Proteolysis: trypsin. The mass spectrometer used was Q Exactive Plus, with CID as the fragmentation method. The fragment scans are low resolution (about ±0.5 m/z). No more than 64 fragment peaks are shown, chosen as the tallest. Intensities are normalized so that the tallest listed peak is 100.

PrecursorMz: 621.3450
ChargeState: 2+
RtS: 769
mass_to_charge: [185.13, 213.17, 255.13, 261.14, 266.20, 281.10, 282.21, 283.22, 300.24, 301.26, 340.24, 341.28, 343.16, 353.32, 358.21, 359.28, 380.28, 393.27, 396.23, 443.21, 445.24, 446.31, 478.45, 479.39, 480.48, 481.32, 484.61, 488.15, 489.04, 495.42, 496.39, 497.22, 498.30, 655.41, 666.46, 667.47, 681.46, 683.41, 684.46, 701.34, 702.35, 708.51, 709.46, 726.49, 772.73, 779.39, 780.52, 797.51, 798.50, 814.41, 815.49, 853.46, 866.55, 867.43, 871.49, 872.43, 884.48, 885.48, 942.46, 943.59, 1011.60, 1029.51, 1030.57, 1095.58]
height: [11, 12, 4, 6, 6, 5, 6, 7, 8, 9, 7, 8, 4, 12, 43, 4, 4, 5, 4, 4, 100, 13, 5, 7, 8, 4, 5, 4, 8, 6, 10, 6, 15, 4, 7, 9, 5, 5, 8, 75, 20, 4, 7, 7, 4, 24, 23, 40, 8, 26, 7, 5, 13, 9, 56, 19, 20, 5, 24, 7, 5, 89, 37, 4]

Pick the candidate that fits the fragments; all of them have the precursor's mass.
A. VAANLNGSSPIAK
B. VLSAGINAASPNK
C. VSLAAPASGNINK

(B)

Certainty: 99%
Fragment assignments: 445.24 is y4, 1029.51 is y11, 701.34 is y7, 871.49 is y9, 358.21 is y3, 797.51 is b9, 1030.57 is y11 iso1, 814.41 is y8, 942.46 is y10, 779.39 is b9-H2O, 702.35 is y7 iso1, 884.48 is b10, 872.43 is y9 iso1, 498.30 is y5-H2O, 446.31 is y4 iso1, 866.55 is b10-H2O, 353.32 is b4-H2O, 213.17 is b2, 185.13 is a2, 798.50 is b9 iso1, 300.24 is b3, 341.28 is y3-NH3, 943.59 is y10 iso1, 726.49 is b8, 815.49 is y8 iso1, 340.24 is y3-H2O, 709.46 is b8-NH3, 261.14 is y2, 282.21 is b3-H2O, 1011.60 is y11-H2O, 853.46 is y9-H2O, 885.48 is b10 iso1, 683.41 is y7-H2O, 1095.58 is b12, 343.16 is a4, 359.28 is y3 iso1, 708.51 is b8-H2O, 655.41 is b7